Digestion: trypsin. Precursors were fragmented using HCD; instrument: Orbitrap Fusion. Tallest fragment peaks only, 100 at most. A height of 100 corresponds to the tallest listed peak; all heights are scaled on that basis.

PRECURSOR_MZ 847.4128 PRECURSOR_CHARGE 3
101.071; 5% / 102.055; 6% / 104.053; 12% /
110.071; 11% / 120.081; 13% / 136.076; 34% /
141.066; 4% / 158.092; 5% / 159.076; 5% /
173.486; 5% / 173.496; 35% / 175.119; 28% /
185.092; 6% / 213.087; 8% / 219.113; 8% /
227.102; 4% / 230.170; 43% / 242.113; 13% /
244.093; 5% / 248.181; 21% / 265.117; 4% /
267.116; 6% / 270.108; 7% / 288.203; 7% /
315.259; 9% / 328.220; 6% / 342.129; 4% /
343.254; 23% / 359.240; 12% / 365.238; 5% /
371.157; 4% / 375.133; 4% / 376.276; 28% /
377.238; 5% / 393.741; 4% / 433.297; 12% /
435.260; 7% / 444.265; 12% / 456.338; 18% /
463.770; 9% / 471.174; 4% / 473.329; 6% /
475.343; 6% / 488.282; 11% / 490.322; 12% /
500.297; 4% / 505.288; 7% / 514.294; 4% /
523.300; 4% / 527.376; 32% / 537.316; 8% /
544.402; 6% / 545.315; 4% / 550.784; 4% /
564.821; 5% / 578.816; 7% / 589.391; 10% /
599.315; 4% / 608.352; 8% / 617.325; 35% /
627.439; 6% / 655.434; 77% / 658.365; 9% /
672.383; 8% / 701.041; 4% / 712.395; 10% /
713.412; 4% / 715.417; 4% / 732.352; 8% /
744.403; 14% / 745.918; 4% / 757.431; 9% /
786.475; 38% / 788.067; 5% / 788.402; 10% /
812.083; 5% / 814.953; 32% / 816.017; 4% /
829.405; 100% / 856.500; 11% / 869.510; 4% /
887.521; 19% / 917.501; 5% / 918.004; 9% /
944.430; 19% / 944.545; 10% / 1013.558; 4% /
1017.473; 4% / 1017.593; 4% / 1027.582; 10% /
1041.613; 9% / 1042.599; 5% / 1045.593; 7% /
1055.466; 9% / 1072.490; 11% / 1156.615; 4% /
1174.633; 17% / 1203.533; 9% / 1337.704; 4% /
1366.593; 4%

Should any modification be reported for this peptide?
Yes, it has a TMT 6/10/11-plex tag on the N-terminus.

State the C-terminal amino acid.
Arginine, R.

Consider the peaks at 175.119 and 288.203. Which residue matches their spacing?
Subtraction gives 113.084, which matches the residue mass of leucine or isoleucine (L/I) (113.084).

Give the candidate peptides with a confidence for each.
(tmt)-ILAQMTGTEYMQDPDEEALR (prob. 0.99)

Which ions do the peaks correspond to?
175.119 = y1, 288.203 = y2, 359.240 = y3, 488.282 = y4, 617.325 = y5, 732.352 = y6, 829.405 = y7, 944.430 = y8, 1072.490 = y9, 1203.533 = y10, 1366.593 = y11, 343.254 = b1, 456.338 = b2, 527.376 = b3, 655.434 = b4, 786.475 = b5, 887.521 = b6, 944.545 = b7, 1045.593 = b8, 1174.633 = b9, 1337.704 = b10, 158.092 = y1-NH3, 599.315 = y5-H2O, 1055.466 = y9-NH3, 869.510 = b6-H2O, 1027.582 = b8-H2O, 1156.615 = b9-H2O, 315.259 = a1, 627.439 = a4, 1017.593 = a8, 141.066 = internal TG-H2O, 159.076 = internal TG, 185.092 = internal DP-CO, 213.087 = internal DP, 244.093 = internal QD, 342.129 = internal PDE, 375.133 = internal MQD, 471.174 = internal PDEE, 101.071 = imm. Q, 102.055 = imm. E, 104.053 = imm. M, 136.076 = imm. Y, 230.170 = tag ion

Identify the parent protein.
LIM domain binding 3 (LDB3, A0A8D1NJ73), residues 345 to 364; the same sequence is also encoded elsewhere (other genes: 11).